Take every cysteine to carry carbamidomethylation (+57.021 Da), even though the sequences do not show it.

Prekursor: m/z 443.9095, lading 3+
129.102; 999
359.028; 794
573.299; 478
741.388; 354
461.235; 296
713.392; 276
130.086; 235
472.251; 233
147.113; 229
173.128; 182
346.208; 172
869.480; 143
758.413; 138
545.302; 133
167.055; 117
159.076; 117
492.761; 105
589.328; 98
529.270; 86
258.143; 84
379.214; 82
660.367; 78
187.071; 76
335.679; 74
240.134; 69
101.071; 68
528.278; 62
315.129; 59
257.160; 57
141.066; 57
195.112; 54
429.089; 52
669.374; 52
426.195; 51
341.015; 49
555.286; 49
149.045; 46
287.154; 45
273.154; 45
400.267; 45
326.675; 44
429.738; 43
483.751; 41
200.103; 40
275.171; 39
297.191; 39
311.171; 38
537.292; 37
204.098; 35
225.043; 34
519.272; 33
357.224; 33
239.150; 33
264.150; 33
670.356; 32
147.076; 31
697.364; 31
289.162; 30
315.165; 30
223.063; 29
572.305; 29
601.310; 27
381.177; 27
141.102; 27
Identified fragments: 101.071 is Q immonium, 129.102 is y1-18, 130.086 is y1-17, 147.113 is y1, 159.076 is internal N[Deamidated]A-28, 173.128 is a2, 187.071 is internal N[Deamidated]A, 200.103 is internal AQ, 257.160 is y2-18, 258.143 is y2-17, 275.171 is y2, 287.154 is b5^2, 297.191 is internal PAK, 315.129 is internal N[Deamidated]AQ, 315.165 is internal AKN[Deamidated], 326.675 is b6-18^2, 335.679 is b6^2, 346.208 is y3, 357.224 is b3, 379.214 is y7^2, 429.738 is y8^2, 461.235 is y4, 472.251 is b4, 483.751 is b9-18^2, 492.761 is b9^2, 519.272 is b10-18^2, 528.278 is b10^2, 545.302 is a5, 555.286 is b5-18, 572.305 is y5-17, 573.299 is b5, 589.328 is y5, 660.367 is y6, 670.356 is b6, 713.392 is a7, 741.388 is b7, 869.480 is b8
Best candidate: SIRDTPAKN[Deamidated]AQK
Probability correct: 0.99
Modified residues: deamidation on N9; Chemical formula: C55H96N18O20; Matched intensity: 71%; Backbone bonds with an ion: 9 of 11; From protein: Nucleophosmin (NPM1, P06748); Order not fixed by the main ion series: S1-R3

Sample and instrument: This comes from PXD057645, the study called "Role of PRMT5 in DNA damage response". Sample source (organism): Homo sapiens. Protein reduced with 5 mM TCEP, alkylated with 50 mM iodoacetamide, trypsin digested (1:50, 16 h, 37 °C), C18 desalted, resuspended in 2% acetonitrile/0.1% formic acid; LC-MS/MS on Orbitrap Exploris 240. Proteins were subjected to digestion with trypsin. Spectra were recorded on Orbitrap Exploris 240 using HCD fragmentation.